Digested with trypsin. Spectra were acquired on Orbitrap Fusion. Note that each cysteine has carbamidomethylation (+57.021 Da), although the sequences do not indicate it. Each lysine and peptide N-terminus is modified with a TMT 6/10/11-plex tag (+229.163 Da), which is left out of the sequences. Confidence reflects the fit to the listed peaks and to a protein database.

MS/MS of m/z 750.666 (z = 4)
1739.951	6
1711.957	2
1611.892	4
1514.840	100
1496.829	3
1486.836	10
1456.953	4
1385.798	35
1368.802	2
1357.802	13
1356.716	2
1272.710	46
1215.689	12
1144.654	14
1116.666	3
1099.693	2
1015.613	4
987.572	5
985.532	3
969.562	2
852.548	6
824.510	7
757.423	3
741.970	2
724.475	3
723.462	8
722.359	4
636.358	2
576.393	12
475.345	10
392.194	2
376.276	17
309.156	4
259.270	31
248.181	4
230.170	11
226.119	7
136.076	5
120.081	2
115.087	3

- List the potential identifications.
  KHQYEAGLEPQTTAYTFTVK 0.99

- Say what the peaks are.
  immonium F = 120.081, immonium Y = 136.076, PQ internal = 226.119, cleaved tag = 230.170, y1 = 376.276, y2 = 475.345, y3 = 576.393, y4 = 723.462, y5 = 824.510, b3 = 852.548, y6-H2O = 969.562, y6 = 987.572, b4 = 1015.613, a5 = 1116.666, b5 = 1144.654, b6 = 1215.689, b7 = 1272.710, a8 = 1357.802, b8 = 1385.798, a9 = 1486.836, b9-H2O = 1496.829, b9 = 1514.840, b10 = 1611.892, a11 = 1711.957, b11 = 1739.951

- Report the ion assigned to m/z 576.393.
  m/z 576.393 represents y3, namely the last 3 residues (TVK), charge 1+.

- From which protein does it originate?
  D-alanine aminotransferase (dat, O07597), residues 99 to 118.